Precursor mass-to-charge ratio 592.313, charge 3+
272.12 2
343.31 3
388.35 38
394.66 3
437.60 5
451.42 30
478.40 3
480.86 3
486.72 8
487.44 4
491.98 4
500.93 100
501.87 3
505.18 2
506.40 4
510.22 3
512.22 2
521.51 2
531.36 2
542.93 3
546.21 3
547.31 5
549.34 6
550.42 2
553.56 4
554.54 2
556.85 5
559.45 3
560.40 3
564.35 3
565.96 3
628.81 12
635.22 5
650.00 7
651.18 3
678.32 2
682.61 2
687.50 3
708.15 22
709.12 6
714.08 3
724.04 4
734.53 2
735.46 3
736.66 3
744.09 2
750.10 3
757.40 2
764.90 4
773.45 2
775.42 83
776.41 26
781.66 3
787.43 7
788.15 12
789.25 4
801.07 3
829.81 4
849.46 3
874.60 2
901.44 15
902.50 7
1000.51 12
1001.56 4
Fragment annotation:
388.35,y6^2+
394.66,b8^2+
451.42,b9^2+
500.93,b10^2+
678.32,y5
757.40,y6-H2O
775.42,y6
776.41,y6 isotope
901.44,b9
902.50,b9 isotope
1000.51,b10
1001.56,b10 isotope
Putative peptide: RAPYGGGELVPEFVQR, 99%
Molecular formula: C80H123N23O23 | Monoisotopic mass: 1773.9162 Da | Intensity explained: 60% | Organism: Trypanosoma cruzi

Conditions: Sampled organism(s): Trypanosoma cruzi Dm28c. Recorded for this sample: strain: Dm28c; genotype: wild type. Digestion was done with trypsin. The spectra were recorded on LTQ Orbitrap XL ETD. Fragment m/z values are accurate only to about 0.5.